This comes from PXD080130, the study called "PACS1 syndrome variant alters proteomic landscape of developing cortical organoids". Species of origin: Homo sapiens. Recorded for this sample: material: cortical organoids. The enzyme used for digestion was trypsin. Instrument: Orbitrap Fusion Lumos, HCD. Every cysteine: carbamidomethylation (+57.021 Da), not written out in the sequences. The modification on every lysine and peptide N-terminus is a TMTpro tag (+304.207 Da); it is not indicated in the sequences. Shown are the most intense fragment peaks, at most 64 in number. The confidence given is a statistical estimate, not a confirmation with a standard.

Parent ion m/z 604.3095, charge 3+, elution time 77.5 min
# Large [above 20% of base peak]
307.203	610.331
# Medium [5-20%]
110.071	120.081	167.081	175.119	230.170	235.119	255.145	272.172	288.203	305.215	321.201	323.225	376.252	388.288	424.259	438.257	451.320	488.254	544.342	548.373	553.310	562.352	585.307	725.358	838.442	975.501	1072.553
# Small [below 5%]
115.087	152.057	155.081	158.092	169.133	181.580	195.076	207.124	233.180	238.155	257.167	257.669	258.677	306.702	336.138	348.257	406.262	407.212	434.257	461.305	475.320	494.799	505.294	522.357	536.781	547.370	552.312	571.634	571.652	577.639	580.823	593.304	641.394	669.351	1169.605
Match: AVS[Phospho]PPHLDGPPSPR
Confidence in the match: confident, 99%
Alternatives: none found
Modified residues: phosphorylation on S3
Calculated mass: 1809.9099 Da
Backbone bonds with an ion: 11 of 13
Source protein: Protein PML (PML, P29590)
Taxon: Homo sapiens
Precursor neutral mass: 1809.907 Da
Order not shown by the fragments: P10-S12
Peak annotations: 110.07 imm(H); 155.08 internal GP; 158.09 y1-NH3+; 175.12 y1+; 207.12 internal PH-CO; 235.12 internal PH; 255.15 y2-NH3+; 272.17 y2+; 305.22 cleaved tag; 348.26 a1+; 376.25 b1+; 438.26 b6-H3PO4++; 475.32 b2+; 488.25 y9++; 494.80 b7-H3PO4++; 536.78 y10++; 544.34 b3-H3PO4+; 552.31 b8-H3PO4++; 553.31 y5+; 571.65 precursor-H3PO4+++; 580.82 b9-H3PO4++; 585.31 y11++; 593.30 y6-NH3+; 610.33 y6+; 641.39 b4-H3PO4+; 669.35 y13-H3PO4++; 725.36 y7+; 838.44 y8+; 975.50 y9+; 1072.55 y10+; 1169.61 y11+